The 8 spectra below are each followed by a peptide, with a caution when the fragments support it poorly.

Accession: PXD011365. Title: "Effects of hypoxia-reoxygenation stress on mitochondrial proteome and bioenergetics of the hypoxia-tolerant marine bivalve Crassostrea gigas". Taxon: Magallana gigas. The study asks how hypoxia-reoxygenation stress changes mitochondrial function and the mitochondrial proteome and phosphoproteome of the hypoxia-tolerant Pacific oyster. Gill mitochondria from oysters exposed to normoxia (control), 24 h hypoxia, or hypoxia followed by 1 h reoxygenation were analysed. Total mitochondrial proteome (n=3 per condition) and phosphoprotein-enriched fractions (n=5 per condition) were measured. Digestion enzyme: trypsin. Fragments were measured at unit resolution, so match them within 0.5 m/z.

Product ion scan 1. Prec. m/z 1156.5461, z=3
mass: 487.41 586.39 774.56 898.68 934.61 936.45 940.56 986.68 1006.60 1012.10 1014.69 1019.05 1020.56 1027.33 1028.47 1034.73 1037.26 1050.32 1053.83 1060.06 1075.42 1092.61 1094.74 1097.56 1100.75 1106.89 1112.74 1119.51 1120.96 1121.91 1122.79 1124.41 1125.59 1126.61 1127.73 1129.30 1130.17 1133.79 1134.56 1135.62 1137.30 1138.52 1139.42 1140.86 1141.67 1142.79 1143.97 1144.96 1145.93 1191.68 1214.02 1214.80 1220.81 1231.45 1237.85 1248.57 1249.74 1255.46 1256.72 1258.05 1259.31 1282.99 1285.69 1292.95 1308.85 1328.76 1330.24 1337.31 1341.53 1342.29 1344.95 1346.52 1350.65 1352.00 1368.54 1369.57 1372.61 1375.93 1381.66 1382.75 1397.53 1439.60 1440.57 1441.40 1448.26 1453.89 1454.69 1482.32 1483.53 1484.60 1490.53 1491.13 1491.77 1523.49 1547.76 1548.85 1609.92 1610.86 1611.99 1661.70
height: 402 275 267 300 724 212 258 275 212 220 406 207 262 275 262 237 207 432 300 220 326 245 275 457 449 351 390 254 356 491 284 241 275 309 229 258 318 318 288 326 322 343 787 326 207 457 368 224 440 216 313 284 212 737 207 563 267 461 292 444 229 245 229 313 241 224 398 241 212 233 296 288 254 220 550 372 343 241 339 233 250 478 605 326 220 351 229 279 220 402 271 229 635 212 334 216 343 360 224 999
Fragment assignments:
- y_4, 487.41
- y_5 +V, 586.39
- y_7 +GM, 774.56
- y_10 +TVC(cam), 1134.56
- y_11 +N, 1248.57
- y_18(2+), 1014.69
- y_19(2+) +A, 1050.32
- y_20(2+) +L, 1106.89
- y_25(2+), 1381.66
- b_11, 1255.46
- b_12 +L, 1368.54
- b_13 +A, 1439.60
- b_27(2+), 1490.53
- b_23-H2O(2+), 1258.05
- y_11 M+1, 1249.74
- b_12 M+1, 1369.57
Proposed sequence: DALNEYAYDAELAGLSYDLMNTVC(cam)GMVLQVK picked at isotope +1 (45%); DALNEYAYDAELAGLSYDLMN(deam)TVC(cam)GMVLQVK (30%)
A deamidated peptide is hard to tell from a heavier isotope of the unmodified one.

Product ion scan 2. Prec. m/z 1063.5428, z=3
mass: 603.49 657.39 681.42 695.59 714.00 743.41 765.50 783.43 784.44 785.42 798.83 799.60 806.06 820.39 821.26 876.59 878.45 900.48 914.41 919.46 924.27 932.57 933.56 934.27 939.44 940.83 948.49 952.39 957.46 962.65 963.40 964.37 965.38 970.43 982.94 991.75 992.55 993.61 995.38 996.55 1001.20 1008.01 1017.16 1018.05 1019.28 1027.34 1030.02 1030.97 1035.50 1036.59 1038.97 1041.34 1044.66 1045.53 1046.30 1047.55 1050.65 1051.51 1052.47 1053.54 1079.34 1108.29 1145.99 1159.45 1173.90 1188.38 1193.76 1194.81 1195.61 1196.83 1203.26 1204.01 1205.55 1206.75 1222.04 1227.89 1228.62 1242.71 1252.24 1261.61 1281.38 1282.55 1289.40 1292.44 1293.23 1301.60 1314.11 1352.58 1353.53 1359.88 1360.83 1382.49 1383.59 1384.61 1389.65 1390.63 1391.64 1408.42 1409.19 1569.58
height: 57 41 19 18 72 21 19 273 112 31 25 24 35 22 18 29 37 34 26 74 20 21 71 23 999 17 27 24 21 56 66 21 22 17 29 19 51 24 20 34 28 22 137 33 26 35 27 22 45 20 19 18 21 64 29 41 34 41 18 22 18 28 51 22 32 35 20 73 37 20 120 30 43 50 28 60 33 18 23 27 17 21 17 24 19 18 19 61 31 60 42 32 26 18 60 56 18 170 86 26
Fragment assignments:
- y_7, 783.43
- y_11, 1205.55
- y_13 +PS, 1389.65
- y_26(2+), 1408.42
- b_9, 924.27
- b_10 +E, 1053.54
- b_23(2+), 1203.26
- y_26(3+) or b_18-H2O(2+), 939.44
- y_7 M+1, 784.44
- y_13 M+1, 1390.63
Proposed sequence: SVDAPPTQQEPPSVHDLPSPPLDPPELLSK picked at isotope +1 (80%)

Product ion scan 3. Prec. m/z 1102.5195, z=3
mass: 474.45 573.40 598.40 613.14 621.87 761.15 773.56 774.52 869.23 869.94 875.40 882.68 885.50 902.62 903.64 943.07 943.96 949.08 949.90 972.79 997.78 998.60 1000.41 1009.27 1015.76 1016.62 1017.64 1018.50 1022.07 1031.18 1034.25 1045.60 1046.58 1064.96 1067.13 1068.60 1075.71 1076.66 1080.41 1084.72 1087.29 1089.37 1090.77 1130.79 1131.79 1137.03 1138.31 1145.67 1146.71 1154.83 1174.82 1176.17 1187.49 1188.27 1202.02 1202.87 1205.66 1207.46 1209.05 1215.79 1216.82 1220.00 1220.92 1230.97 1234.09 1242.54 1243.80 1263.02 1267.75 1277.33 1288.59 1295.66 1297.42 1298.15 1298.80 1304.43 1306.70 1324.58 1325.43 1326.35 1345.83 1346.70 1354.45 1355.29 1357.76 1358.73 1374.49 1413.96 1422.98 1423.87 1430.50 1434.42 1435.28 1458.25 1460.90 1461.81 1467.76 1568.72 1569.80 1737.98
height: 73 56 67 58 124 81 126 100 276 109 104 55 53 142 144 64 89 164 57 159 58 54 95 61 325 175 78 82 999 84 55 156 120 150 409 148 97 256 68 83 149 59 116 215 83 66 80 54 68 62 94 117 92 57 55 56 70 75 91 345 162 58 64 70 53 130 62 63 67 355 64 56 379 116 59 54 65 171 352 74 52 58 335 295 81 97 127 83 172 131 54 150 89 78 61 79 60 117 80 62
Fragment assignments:
- y_4, 474.45
- y_5 +V, 573.40
- y_7 +SI, 773.56
- y_8 +E, 902.62
- y_9 +I, 1015.76
- y_11 +Q(deam)V, 1243.80
- y_12 +D, 1358.73
- y_15 +SEY, 1737.98
- y_17(2+) +FD, 1000.41
- y_20(2+) +ITC(cam), 1187.49
- y_21(2+) +G, 1215.79
- y_22(2+) +Y, 1297.42
- y_23(2+) +N, 1354.45
- y_23(3+), 903.64
- y_26(3+) +FAH, 1022.07
- y_27(3+) +E, 1064.96
- b_5, 598.40
- b_7 +NY, 875.40
- b_9 +GI, 1045.60
- b_10 +T, 1146.71
- b_11 +C(cam), 1306.70
- b_13 +FD, 1568.72
- b_20(2+), 1202.87
- y_8-NH3, 885.50
- y_9 M+1, 1016.62
- b_9 M+1, 1046.58
- b_13 M+1, 1569.80
Proposed sequence: LEFAHNYGITC(cam)FDSEYDQ(deam)VIESIVGNRK (40%); LEFAHNYGITC(cam)FDSEYDQVIESIVGN(deam)RK (35%); LEFAHNYGITC(cam)FDSEYDQVIESIVGNRK picked at isotope +1 (15%)
A deamidated peptide is hard to tell from a heavier isotope of the unmodified one.

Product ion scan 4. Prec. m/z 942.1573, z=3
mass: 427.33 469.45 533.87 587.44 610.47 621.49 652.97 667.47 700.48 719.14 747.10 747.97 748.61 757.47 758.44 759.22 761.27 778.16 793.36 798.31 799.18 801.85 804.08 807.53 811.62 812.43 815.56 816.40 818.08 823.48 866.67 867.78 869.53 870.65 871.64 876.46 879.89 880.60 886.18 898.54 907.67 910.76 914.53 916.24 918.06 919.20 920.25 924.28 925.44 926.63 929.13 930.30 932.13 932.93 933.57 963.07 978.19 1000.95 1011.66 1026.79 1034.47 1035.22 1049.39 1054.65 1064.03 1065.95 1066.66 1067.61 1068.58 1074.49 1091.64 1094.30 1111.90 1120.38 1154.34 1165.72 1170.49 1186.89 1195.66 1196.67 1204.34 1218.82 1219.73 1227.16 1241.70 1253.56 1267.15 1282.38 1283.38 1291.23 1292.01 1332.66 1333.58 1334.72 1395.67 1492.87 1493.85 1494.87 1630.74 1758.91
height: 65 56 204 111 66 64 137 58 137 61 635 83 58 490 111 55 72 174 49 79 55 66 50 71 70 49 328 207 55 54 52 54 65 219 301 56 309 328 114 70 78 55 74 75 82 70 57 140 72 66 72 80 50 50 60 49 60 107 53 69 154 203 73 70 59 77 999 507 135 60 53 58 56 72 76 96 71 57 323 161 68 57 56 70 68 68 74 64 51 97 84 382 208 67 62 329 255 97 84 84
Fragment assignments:
- y_5, 587.44
- y_6 +L, 700.48
- y_7 +G, 757.47
- y_8 +L, 870.65
- y_10 +PV, 1066.66
- y_10(2+), 533.87
- y_11 +E, 1195.66
- y_14 +PSL, 1492.87
- y_14(2+), 747.10
- y_21(2+), 1154.34
- b_11, 1332.66
- b_14(2+) +PSL, 815.56
- b_15 +E, 1758.91
- b_15(2+), 879.89
- b_17(2+) +PV, 978.19
- b_18(2+) +L, 1034.47
- b_22(2+), 1227.16
- b_23(2+) +Q, 1291.23
- y_7 M+1, 758.44
- y_10 M+1, 1067.61
- y_11 M+1, 1196.67
- b_11 M+1, 1333.58
- y_14 M+1, 1493.85
Proposed sequence: FELKPENSNC(cam)LPSLEPVLGLTNQPK (99%)
PTMs: carbamidomethylation on C10
Elemental formula: C125H202N32O40S
Theoretical neutral mass: 2823.4477 Da

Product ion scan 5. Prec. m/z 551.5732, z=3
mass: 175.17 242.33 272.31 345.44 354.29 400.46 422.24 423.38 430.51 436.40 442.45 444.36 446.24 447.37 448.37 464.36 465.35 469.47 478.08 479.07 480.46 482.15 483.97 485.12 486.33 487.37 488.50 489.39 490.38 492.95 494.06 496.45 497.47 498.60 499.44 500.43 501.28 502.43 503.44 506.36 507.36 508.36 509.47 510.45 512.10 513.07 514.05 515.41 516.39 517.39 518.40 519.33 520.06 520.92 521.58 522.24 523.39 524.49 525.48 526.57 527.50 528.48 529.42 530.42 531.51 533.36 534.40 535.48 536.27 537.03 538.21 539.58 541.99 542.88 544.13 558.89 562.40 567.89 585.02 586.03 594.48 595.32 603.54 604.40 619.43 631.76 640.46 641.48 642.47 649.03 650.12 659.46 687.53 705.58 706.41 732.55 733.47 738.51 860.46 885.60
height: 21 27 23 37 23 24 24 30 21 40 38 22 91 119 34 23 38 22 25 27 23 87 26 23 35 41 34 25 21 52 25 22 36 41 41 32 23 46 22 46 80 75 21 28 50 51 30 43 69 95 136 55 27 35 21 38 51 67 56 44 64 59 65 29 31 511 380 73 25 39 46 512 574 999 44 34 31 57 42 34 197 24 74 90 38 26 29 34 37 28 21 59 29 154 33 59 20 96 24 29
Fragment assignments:
- y_4, 447.37
- y_5 +A, 518.40
- y_6 +T, 619.43
- b_5, 446.24
- b_10(2+), 482.15
- b_11(2+) +A, 517.39
- y_15-H2O(2+), 738.51
- b_13-H2O(2+), 594.48
- y_4 M+1, 448.37
- y_5 M+1, 519.33
Proposed sequence: ASGTETENGDATAGENK picked at isotope +1 (40%)

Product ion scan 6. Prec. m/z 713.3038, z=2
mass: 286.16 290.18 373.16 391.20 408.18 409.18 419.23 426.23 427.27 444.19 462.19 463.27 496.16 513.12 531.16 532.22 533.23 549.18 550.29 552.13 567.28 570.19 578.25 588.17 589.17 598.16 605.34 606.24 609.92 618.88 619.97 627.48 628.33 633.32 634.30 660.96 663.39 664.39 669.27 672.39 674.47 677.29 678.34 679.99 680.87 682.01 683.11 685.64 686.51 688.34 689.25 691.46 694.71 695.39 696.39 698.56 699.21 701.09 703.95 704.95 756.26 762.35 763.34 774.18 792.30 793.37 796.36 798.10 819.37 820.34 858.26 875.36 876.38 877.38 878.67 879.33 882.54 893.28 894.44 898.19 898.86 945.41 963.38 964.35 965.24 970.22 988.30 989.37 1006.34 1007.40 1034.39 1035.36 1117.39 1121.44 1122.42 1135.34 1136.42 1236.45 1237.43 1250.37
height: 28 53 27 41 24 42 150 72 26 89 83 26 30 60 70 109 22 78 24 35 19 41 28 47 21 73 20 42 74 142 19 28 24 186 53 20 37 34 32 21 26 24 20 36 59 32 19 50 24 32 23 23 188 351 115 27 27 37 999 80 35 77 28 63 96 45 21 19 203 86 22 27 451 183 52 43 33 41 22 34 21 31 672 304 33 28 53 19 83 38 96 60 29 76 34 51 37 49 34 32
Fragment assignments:
- y_2 +DR, 290.18
- y_3 +E, 419.23
- y_4 +L, 532.22
- y_5 +T, 633.32
- y_6 +E, 762.35
- y_7 +G, 819.37
- y_8 +G, 876.38
- y_9 +S, 963.38
- y_10 +A, 1034.39
- y_11 +S, 1121.44
- y_12 +D, 1236.45
- y_12(2+), 618.88
- b_4, 391.20
- b_5 +A, 462.19
- b_6 +S, 549.18
- b_7 +G, 606.24
- b_9 +GE, 792.30
- b_10 +T, 893.28
- b_11 +L, 1006.34
- y_9-H2O, 945.41
- b_3-H2O, 286.16
- b_4-H2O, 373.16
- b_5-H2O, 444.19
- b_6-H2O, 531.16
- b_7-H2O, 588.17
- b_9-H2O, 774.18
- b_10-H2O, 875.36
- b_11-H2O, 988.30
- b_12-H2O, 1117.39
- a_7, 578.25
- precursor-H2O(2+), 703.95
- b_5 M+1, 463.27
- y_4 M+1, 533.23
- b_6 M+1, 550.29
- b_7-H2O M+1, 589.17
- y_5 M+1, 634.30
- y_6 M+1, 763.34
- b_9 M+1, 793.37
- y_7 M+1, 820.34
- y_8 M+1, 877.38
- b_10 M+1, 894.44
- y_9 M+1, 964.35
- b_11 M+1, 1007.40
- y_10 M+1, 1035.36
- y_11 M+1, 1122.42
- y_12 M+1, 1237.43
Proposed sequence: STDSASGGETLEDR picked at isotope +1 (90%)
PTMs: none
Elemental formula: C54H89N17O28
Theoretical neutral mass: 1423.6063 Da

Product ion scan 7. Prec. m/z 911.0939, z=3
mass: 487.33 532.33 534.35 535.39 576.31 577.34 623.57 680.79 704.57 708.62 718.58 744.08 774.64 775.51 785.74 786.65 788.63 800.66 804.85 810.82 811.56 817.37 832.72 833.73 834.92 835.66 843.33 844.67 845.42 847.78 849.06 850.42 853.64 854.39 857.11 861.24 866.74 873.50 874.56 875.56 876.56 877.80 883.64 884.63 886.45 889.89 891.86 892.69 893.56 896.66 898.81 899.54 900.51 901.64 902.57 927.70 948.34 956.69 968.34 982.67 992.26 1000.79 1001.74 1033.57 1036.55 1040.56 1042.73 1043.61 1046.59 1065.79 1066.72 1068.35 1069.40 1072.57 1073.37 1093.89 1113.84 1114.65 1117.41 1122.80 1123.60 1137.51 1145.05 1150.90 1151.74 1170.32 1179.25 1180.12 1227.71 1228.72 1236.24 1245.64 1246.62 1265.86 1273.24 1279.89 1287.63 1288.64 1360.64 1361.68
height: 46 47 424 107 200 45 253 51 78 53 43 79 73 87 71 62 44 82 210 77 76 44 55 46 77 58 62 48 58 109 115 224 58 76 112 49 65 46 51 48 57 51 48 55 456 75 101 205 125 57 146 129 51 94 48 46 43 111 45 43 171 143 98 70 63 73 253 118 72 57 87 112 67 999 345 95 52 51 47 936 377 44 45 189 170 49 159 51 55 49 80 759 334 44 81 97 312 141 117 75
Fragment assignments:
- y_4, 532.33
- y_14(2+), 800.66
- y_15(2+) +L, 857.11
- y_16(2+) +A, 892.69
- y_20(2+), 1122.80
- b_5, 487.33
- b_12, 1245.64
- b_12(2+), 623.57
- y_9(2+) or y_14(3+), 534.35
- b_12 M+1, 1246.62
Proposed sequence: ATSNIC(cam)TAQ(deam)ALLANM(ox)SAMYAVYHGR (40%); ATSN(deam)IC(cam)TAQALLANM(ox)SAMYAVYHGR (20%); ATSNIC(cam)TAQ(deam)ALLANMSAM(ox)YAVYHGR (15%); ATSNIC(cam)TAQALLAN(deam)M(ox)SAMYAVYHGR (10%)
The site of the modification is ambiguous.

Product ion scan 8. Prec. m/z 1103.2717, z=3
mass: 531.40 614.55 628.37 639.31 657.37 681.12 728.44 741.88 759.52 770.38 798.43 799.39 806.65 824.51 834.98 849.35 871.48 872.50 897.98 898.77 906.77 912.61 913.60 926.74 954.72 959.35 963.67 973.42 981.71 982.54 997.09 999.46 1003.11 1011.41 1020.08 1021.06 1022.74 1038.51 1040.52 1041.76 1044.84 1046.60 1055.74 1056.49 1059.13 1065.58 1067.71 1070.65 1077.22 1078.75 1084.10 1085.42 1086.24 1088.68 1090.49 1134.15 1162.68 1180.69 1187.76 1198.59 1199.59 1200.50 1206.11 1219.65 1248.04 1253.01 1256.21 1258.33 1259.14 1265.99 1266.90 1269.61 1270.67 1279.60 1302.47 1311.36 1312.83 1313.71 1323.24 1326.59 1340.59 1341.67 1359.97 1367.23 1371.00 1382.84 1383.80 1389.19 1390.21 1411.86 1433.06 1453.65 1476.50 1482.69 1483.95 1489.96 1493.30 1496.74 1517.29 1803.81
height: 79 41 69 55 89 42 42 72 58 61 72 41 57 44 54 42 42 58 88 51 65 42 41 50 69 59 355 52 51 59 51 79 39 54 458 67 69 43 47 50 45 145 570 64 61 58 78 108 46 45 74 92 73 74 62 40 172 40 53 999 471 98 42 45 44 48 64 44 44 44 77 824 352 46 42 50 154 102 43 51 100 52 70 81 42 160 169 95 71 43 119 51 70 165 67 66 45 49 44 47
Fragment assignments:
- y_5, 531.40
- y_7 +DI, 759.52
- y_8 +I, 872.50
- y_11 +PQT, 1198.59
- y_13 +LA, 1382.84
- b_6, 657.37
- b_7 +L, 770.38
- b_8 +T, 871.48
- b_9 +Q, 999.46
- b_10 +A, 1070.65
- b_12 +EI, 1312.83
- b_13 +A, 1383.80
- b_14 +V, 1482.69
- b_20(2+), 1020.08
- b_27(2+), 1389.19
- b_28(2+) +S, 1433.06
- y_11-H2O, 1180.69
- b_9-NH3, 982.54
- b_18-H2O(2+), 897.98
- y_12 or y_25(2+), 1269.61
- y_27-NH3(2+) or y_27-H2O(2+), 1367.23
- b_12 M+1, 1313.71
Proposed sequence: NTTQLVLTQAEIAVEGSGLLAPQTIDISSPIK (99%)
PTMs: none
Elemental formula: C145H247N37O50
Theoretical neutral mass: 3306.7923 Da